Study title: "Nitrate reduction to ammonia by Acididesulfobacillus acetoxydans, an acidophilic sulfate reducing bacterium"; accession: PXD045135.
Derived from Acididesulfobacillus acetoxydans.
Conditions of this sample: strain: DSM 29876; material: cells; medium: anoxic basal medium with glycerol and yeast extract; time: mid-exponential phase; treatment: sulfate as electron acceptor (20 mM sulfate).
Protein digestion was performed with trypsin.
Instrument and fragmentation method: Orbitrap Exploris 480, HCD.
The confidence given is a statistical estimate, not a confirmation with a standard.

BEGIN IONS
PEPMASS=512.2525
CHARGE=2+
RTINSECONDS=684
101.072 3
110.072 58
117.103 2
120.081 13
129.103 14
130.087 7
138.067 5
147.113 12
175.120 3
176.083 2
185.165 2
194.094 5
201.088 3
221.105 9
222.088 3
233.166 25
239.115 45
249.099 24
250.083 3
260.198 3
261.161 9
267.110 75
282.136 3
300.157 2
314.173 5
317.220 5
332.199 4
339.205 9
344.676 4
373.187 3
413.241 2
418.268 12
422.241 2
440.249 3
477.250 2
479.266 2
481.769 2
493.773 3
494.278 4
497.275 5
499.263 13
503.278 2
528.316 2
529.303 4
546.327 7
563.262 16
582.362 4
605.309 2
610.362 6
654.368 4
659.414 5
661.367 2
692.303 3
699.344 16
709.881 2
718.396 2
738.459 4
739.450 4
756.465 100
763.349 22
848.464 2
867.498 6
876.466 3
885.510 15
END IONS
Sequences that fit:
#1 FIAEPGSM[Oxidation]R [very strong, 98%]
Mods: oxidation on M8 | Formula: C44H70N12O14S | Error: +4.8 ppm | Explained intensity: 20% | Cleavages seen: 4 of 8
Annotated peaks:
- 120.081: imm. F
- 175.120: y1
- 233.166: a2
- 261.161: b2
- 282.136: y5(2+)
- 332.199: b3
- 499.263: y5-CH4SO
- 563.262: y5
- 692.303: y6
- 699.344: y7-CH4SO
- 763.349: y7